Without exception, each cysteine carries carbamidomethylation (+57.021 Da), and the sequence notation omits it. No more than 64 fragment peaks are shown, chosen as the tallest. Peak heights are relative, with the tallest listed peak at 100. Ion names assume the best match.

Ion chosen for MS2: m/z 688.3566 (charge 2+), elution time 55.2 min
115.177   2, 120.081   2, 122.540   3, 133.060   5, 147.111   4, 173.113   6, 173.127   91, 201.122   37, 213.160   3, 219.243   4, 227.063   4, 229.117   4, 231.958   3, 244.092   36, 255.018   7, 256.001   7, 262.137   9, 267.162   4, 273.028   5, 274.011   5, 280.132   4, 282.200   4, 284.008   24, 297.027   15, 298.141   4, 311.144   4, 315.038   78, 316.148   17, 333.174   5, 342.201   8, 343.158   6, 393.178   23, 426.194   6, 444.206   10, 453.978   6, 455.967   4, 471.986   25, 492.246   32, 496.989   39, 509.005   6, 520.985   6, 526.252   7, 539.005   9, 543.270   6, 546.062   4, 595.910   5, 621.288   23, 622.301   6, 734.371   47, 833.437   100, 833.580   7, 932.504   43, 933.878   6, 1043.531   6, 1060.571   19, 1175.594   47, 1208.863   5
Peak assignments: y(1) +K 147.111, y(2) +D 262.137, y(3) +M 393.178, y(4) +V 492.246, y(5) +E 621.288, y(6) +L 734.371, y(7) +V 833.437, y(8) +V 932.504, y(9) +Q 1060.571, y(10) +D 1175.594, b(2) +SL 201.122, b(3) +D 316.148, b(4) +Q 444.206, b(5) +V 543.270, y(9)-NH3 1043.531, b(3)-H2O 298.141, b(4)-H2O 426.194, b(5)-NH3 526.252, a(2) 173.127, VL internal 213.160, LD internal 229.117, DQ internal 244.092, VLE internal 342.201, DQV internal 343.158
Assignment: SLDQVVLEVMDK (confident, 99%)
Elemental formula: C59H102N14O21S; Precursor error: -5.7 ppm; Bond coverage: 10 of 11; Source protein: Protein TESPA1 (TESPA1, A2RU30); Location: 311-322; Taxon: Homo sapiens

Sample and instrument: Sample: Homo sapiens. The fragments were produced by HCD.